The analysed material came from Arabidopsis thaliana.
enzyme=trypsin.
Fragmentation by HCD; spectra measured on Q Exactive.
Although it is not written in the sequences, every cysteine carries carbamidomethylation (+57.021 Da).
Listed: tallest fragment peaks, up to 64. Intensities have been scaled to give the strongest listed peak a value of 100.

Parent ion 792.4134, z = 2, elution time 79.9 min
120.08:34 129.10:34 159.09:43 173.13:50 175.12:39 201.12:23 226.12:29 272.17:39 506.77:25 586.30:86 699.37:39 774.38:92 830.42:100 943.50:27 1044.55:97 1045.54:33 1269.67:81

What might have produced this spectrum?
SINPQTIMLGQEPR (confidence 0.99)

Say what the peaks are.
y7 830.42
y9 1044.55
y5 586.30
y11 1269.67
a2 173.13
y6 699.37
y2 272.17
y1 175.12
int(PQ) 226.12
y8 943.50
b2 201.12

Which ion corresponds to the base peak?
The ion y7 accounts for m/z 830.42: the last 7 residues (MLGQEPR), charge 1+.